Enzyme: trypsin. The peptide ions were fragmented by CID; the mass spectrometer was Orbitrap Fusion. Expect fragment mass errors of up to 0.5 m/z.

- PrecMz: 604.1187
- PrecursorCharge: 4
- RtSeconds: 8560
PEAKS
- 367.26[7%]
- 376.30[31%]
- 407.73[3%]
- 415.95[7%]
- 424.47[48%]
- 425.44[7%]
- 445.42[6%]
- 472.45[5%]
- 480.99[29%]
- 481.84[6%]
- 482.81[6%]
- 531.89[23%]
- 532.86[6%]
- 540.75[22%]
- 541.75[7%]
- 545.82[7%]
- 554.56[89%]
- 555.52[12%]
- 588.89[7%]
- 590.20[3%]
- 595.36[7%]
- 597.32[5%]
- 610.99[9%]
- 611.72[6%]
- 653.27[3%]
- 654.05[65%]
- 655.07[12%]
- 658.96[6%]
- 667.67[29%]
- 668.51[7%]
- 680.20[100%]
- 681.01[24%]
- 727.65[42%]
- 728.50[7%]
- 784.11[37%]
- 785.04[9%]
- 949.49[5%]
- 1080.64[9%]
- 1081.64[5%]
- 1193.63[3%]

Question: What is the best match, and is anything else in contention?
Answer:
1) [TMT6plex]-WFTDTSIILFLNK[TMT6plex]K[TMT6plex] (confidence 99%)

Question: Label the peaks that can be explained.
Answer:
367.26 → y(2)^2
376.30 → y(1)
424.47 → y(3)^2
445.42 → y(7)^3
480.99 → y(4)^2
531.89 → b(7)-H2O^2
540.75 → b(7)^2
554.56 → y(5)^2
597.32 → b(8)^2
610.99 → y(6)^2
654.05 → b(9)^2
667.67 → y(7)^2
727.65 → b(10)^2
784.11 → b(11)^2
949.49 → b(6)-H2O
1080.64 → b(7)
1081.64 → b(7) isotope
1193.63 → b(8)

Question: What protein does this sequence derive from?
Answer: Guanine nucleotide-binding protein G(i) subunit alpha-1 (GNAI1, P63096), residues 258 to 271 (not unique: other genes encoding it, 2).

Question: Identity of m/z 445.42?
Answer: mz=445.42; ion=y(7)^3; description=the last 7 residues (ILFLNKK), charge 3+

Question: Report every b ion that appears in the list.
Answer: b7, b8, b9, b10 and b11.

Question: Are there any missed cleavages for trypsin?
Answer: 1 missed, following K13.